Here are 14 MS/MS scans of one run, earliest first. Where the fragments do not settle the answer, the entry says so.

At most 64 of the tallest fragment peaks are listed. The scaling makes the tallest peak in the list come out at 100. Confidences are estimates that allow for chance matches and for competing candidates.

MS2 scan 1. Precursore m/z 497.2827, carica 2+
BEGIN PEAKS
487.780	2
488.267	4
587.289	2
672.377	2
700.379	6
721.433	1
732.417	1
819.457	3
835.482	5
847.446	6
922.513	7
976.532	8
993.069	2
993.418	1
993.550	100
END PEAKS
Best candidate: ASNGRTLFK
Estimated confidence: confident
Marked peaks: {"721.433": "y6", "835.482": "y7", "922.513": "y8", "587.289": "b6", "700.379": "b7", "847.446": "b8", "672.377": "a7", "819.457": "a8", "488.267": "parent-H2O²⁺", "993.550": "parent"}

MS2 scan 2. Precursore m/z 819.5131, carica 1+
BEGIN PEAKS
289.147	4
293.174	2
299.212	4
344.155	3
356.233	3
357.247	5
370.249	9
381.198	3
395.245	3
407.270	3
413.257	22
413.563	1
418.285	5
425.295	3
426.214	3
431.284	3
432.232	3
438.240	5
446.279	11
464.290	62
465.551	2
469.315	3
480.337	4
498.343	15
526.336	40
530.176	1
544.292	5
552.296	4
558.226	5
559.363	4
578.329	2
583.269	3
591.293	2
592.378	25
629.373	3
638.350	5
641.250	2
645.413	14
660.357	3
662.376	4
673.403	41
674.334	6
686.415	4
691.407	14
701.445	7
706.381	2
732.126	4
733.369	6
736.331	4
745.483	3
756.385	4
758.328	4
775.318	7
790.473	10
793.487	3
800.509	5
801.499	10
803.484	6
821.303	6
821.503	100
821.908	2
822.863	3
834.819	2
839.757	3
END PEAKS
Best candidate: GGIKGLFK
Estimated confidence: fairly confident
Marked peaks: {"407.270": "y3", "464.290": "y4", "592.378": "y5", "356.233": "b4", "413.257": "b5", "526.336": "b6", "673.403": "b7", "446.279": "y4-H2O", "745.483": "y7-NH3", "395.245": "b5-H2O", "498.343": "a6", "645.413": "a7", "801.499": "parent-H2O", "299.212": "internal GIK"}

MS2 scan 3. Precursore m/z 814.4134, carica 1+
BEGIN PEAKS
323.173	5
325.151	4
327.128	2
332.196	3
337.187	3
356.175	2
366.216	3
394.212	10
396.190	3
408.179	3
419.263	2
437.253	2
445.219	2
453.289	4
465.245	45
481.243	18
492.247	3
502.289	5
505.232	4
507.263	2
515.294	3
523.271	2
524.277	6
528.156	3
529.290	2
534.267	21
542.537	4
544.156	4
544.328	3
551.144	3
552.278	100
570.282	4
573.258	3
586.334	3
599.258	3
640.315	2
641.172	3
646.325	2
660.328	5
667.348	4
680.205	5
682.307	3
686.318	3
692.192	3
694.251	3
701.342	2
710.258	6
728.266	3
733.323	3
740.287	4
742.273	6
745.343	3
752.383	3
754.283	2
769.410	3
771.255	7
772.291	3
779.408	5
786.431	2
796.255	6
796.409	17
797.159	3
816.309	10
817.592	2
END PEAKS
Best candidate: GPPAAASPF
Estimated confidence: fairly confident
Marked peaks: {"492.247": "y5", "660.328": "y7", "323.173": "b4", "394.212": "b5", "465.245": "b6", "552.278": "b7", "534.267": "b7-H2O", "366.216": "a5", "437.253": "a6", "524.277": "a7", "796.409": "parent-H2O", "337.187": "internal PPAA"}

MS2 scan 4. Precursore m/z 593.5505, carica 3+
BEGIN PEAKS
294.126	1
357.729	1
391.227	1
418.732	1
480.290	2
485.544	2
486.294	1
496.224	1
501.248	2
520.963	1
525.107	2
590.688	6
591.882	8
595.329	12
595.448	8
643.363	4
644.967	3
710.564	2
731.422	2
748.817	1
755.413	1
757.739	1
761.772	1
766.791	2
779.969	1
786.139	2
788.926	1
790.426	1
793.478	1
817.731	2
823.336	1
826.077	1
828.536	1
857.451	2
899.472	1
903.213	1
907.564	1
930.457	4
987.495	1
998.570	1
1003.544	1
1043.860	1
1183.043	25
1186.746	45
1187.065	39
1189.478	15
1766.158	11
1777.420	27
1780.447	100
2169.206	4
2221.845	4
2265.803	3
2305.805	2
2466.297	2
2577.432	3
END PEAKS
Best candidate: unidentified

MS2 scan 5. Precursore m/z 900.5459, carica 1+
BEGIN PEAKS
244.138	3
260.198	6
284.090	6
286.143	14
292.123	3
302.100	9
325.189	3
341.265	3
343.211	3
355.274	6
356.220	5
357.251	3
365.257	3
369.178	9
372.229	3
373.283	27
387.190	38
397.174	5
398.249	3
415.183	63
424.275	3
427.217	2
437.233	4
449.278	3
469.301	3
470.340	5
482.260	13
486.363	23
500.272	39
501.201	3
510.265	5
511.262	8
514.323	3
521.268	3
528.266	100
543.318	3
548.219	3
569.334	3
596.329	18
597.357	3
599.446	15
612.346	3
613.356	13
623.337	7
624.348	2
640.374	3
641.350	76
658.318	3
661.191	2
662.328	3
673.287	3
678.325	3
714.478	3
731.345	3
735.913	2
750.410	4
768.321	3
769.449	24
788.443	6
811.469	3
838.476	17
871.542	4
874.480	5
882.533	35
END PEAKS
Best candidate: EGDIILKI
Estimated confidence: confident
Marked peaks: {"260.198": "y2", "373.283": "y3", "486.363": "y4", "599.446": "y5", "714.478": "y6", "302.100": "b3", "415.183": "b4", "528.266": "b5", "641.350": "b6", "769.449": "b7", "355.274": "y3-H2O", "397.174": "b4-H2O", "510.265": "b5-H2O", "623.337": "b6-H2O", "387.190": "a4", "500.272": "a5", "613.356": "a6", "882.533": "parent-H2O", "286.143": "internal GDI", "624.348": "b6-H2O+i"}

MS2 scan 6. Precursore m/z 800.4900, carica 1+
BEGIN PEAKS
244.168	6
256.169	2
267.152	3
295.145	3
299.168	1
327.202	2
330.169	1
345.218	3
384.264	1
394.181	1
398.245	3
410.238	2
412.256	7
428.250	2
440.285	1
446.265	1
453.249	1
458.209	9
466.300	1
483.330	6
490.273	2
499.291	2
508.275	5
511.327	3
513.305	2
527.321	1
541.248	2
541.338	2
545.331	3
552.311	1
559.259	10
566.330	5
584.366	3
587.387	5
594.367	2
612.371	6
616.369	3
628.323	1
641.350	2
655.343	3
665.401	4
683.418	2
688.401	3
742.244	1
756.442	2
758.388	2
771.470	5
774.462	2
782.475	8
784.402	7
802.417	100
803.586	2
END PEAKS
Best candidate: ALAVGVTAV
Estimated confidence: leaning
Other contenders: ALAVASVAV - doubtful
More than one peptide fits the precursor and some of the fragments.
Marked peaks, assuming the first: {"446.265": "y5", "545.331": "y6", "616.369": "y7", "256.169": "b3", "412.256": "b5", "511.327": "b6", "612.371": "b7", "683.418": "b8", "428.250": "y5-H2O", "527.321": "y6-H2O", "594.367": "b7-H2O", "665.401": "b8-H2O", "384.264": "a5", "483.330": "a6", "782.475": "parent-H2O"}

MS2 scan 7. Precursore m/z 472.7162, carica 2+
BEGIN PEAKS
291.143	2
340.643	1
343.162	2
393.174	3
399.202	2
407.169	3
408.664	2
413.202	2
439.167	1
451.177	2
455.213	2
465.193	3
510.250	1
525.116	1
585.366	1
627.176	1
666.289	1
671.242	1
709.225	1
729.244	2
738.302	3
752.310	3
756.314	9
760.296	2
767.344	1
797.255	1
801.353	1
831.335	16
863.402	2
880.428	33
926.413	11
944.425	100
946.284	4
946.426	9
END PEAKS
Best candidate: not identified

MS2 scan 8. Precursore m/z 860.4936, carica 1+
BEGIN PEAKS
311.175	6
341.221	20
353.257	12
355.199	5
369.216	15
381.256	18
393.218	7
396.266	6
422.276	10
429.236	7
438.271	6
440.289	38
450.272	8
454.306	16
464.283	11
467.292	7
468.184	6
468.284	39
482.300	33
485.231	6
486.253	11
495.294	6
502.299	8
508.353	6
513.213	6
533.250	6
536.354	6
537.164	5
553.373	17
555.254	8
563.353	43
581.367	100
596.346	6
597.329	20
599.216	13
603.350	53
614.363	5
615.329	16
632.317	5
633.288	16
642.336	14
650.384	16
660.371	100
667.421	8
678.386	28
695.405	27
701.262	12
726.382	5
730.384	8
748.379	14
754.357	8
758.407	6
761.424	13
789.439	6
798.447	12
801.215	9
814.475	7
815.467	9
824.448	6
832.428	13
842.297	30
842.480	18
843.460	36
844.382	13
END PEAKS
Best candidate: VTGPILNF
Estimated confidence: confident
Marked peaks: {"393.218": "y3", "603.350": "y5", "660.371": "y6", "761.424": "y7", "355.199": "b4", "468.284": "b5", "581.367": "b6", "695.405": "b7", "450.272": "b5-H2O", "563.353": "b6-H2O", "678.386": "b7-NH3", "440.289": "a5", "553.373": "a6", "667.421": "a7", "842.480": "parent-H2O", "843.460": "parent-NH3", "341.221": "internal ILN", "369.216": "internal TGPI", "381.256": "internal GPIL", "438.271": "internal PILN"}

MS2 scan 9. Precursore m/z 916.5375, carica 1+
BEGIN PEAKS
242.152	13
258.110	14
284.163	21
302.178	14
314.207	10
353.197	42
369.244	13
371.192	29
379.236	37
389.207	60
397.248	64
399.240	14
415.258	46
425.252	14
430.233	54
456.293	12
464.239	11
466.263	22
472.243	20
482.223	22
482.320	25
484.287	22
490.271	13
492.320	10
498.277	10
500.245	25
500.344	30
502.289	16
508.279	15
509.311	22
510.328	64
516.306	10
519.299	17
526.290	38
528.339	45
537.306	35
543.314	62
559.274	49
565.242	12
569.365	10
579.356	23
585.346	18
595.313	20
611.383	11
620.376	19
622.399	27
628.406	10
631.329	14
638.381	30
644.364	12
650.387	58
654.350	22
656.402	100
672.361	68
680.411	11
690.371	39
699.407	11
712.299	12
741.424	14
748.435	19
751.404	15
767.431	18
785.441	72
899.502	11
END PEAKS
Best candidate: LISTLQEL
Estimated confidence: fairly confident
Marked peaks: {"389.207": "y3", "502.289": "y4", "690.371": "y6", "314.207": "b3", "415.258": "b4", "528.339": "b5", "656.402": "b6", "785.441": "b7", "371.192": "y3-H2O", "484.287": "y4-H2O", "672.361": "y6-H2O", "397.248": "b4-H2O", "510.328": "b5-H2O", "638.381": "b6-H2O", "767.431": "b7-H2O", "500.344": "a5", "628.406": "a6", "899.502": "parent-NH3", "284.163": "internal IST-H2O", "302.178": "internal IST", "430.233": "internal STLQ", "472.243": "internal TLQE"}
Likely also present: APPLSAITF (1+, m/z 916.52): b4 379.236, b5 466.263, b6 537.306, b7 650.387, y7 748.435

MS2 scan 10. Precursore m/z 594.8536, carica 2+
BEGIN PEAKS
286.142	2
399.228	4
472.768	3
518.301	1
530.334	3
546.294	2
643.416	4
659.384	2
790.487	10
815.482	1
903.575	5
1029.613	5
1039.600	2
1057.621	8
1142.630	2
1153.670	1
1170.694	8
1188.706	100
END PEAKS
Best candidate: no peptide assigned

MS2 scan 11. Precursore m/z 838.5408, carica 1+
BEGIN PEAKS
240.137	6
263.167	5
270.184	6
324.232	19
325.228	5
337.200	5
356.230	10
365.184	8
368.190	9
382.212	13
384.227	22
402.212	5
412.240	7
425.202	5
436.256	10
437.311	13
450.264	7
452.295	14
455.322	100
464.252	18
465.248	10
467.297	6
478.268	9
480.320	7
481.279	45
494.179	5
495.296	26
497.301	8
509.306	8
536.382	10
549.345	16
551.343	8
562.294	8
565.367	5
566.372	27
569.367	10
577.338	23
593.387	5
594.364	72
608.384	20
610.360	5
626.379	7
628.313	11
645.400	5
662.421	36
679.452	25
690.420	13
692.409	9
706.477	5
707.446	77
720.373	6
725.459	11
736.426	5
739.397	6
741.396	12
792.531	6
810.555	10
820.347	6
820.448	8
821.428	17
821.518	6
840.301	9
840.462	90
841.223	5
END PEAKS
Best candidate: IVGNPLLL
Estimated confidence: confident
Marked peaks: {"455.322": "y4", "569.367": "y5", "626.379": "y6", "725.459": "y7", "270.184": "b3", "384.227": "b4", "481.279": "b5", "594.364": "b6", "707.446": "b7", "437.311": "y4-H2O", "464.252": "b5-NH3", "577.338": "b6-NH3", "690.420": "b7-NH3", "356.230": "a4", "566.372": "a6", "679.452": "a7", "821.518": "parent-NH3", "324.232": "internal PLL", "368.190": "internal VGNP", "382.212": "internal GNPL", "465.248": "b5-NH3+i"}

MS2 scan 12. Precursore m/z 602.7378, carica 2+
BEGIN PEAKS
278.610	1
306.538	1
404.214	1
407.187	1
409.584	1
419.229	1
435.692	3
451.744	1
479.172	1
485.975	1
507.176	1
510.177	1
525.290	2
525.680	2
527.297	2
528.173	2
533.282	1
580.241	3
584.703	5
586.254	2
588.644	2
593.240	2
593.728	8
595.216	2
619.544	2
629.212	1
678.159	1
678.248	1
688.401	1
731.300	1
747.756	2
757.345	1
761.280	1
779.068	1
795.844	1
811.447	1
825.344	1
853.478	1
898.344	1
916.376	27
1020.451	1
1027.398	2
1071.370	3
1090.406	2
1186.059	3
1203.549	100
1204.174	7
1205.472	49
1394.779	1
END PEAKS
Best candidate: no confident match

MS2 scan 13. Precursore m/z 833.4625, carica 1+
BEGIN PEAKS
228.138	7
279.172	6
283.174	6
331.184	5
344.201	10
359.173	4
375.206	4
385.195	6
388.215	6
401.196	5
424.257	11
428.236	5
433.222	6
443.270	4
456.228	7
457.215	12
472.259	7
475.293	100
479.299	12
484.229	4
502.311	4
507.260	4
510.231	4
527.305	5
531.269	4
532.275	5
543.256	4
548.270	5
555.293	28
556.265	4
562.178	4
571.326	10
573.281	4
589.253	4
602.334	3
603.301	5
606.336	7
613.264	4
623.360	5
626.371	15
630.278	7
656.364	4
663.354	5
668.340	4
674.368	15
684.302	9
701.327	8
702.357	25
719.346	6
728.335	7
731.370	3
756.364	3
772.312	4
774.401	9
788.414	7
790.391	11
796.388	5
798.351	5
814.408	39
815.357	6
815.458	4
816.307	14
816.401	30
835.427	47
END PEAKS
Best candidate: VAGMPVFL
Estimated confidence: fairly confident
Marked peaks: {"279.172": "y2", "475.293": "y4", "606.336": "y5", "663.354": "y6", "228.138": "b3", "359.173": "b4", "456.228": "b5", "555.293": "b6", "702.357": "b7", "331.184": "a4", "428.236": "a5", "527.305": "a6", "674.368": "a7", "815.458": "parent-H2O", "344.201": "internal PVF", "385.195": "internal GMPV"}

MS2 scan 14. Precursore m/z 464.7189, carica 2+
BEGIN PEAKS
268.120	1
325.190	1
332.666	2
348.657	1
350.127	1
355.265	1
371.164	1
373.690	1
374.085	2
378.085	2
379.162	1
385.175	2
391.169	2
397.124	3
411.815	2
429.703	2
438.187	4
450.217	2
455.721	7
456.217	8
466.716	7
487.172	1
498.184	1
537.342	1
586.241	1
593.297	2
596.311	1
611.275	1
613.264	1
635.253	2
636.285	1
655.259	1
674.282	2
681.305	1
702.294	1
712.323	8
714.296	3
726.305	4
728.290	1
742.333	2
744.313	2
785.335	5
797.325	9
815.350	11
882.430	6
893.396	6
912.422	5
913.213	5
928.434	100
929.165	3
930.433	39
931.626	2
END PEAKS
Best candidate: unknown

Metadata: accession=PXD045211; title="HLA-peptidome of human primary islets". Sample source (organism): Homo sapiens. Experimental condition: material: pancreatic islets; clinical group: non-diabetic donor; treatment: none (untreated); extract: HLA class I-bound peptides (W6/32 immunoprecipitation). No protease step here; the peptides were measured undigested. Acquisition was done on timsTOF SCP.